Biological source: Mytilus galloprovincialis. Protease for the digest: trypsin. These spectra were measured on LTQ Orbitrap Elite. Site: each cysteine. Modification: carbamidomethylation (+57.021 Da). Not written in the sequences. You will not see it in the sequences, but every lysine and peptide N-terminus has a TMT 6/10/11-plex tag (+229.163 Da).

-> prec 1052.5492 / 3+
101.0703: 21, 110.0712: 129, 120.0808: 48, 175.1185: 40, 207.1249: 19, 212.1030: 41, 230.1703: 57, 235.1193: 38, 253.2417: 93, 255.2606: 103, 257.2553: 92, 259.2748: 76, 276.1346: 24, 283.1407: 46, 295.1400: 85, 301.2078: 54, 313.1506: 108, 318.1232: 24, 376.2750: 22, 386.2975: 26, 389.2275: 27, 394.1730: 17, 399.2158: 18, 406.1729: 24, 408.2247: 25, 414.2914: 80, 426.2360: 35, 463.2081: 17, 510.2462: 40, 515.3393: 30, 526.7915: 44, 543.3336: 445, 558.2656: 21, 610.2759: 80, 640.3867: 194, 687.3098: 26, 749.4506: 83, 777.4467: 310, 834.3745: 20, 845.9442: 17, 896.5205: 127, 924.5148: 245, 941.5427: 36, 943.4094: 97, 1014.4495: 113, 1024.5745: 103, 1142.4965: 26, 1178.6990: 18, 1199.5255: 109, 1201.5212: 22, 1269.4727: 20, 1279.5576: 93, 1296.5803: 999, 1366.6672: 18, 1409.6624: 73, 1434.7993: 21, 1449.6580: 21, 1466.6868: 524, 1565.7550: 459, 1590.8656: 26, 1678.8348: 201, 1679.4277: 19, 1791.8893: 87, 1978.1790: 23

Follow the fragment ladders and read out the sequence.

For precursor m/z 1052.5492 and charge 3+: neutral mass 3154.626 Da.

Starting from water plus a proton (19.018), the y series reads from the C-terminus:
y1 175.1185: +156.1007 = R
y3 463.2081: +288.0896 = perhaps C(+57.02) + Q (order unknown)
y4 610.2759: +147.0678 = F
y 943.4094: +333.1335 = perhaps F + W, or M(+15.99) + W (order unknown)
y 1014.4495: +71.0401 = A
y 1142.4965: +128.0470 = Q
y 1199.5255: +57.0290 = G
y 1296.5803: +97.0548 = P
y 1409.6624: +113.0821 = L/I
y 1466.6868: +57.0244 = G
y 1565.7550: +99.0682 = V
y 1678.8348: +113.0798 = L/I
From the last y ion to the intact peptide (MH+): 1476.80 = a stretch that the mass alone does not identify

b ions in order from the N-terminus, measured from a proton (1.007):
b1 301.2078: +300.2005 = A with the terminal +229.16
b2 414.2914: +113.0836 = L/I
b3 543.3336: +129.0422 = E
b4 640.3867: +97.0531 = P
b5 777.4467: +137.0600 = H
b6 924.5148: +147.0681 = F

From b 924.5148, y 1678.8348 and the neutral mass: 553.29 = a stretch that the mass alone does not identify

From these steps alone: ALEPHF[553.29]LVGLPGQA[333.1335]F[288.0896]R. Each L may be isoleucine.

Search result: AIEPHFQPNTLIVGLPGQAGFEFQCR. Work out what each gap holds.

QPNTL weighs 553.286, for the gap of 553.29.
GFE weighs 333.132, for the gap of 333.1335.
QC[Carbamidomethyl] weighs 288.089, for the gap of 288.0896.
Whole peptide: calculated 3154.623 Da, measured 3154.626.

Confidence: 0.99
Peaks accounted for:
ion	m/z
imm Q	101.07
imm H	110.07
imm F	120.08
y1	175.12
int. PH-CO	207.12
int. PN	212.10
tag ion	230.17
int. PH	235.12
int. FQ	276.13
int. PGQ	283.14
int. PNT-H2O	295.14
b1	301.21
int. PNT	313.15
y2-NH3	318.12
a2	386.30
b5^2+	389.23
b2	414.29
int. PNTL	426.24
y3	463.21
int. PHFQ	510.25
a3	515.34
b7^2+	526.79
b3	543.33
int. PGQAGF	558.27
y4	610.28
b4	640.39
a5	749.45
b5	777.45
a6	896.52
b6	924.51
y7	943.41
y8	1014.45
y9	1142.50
y10	1199.53
y11-NH3	1279.56
y11	1296.58
y12	1409.66
y13-NH3	1449.66
y13	1466.69
y14	1565.76
y15	1678.83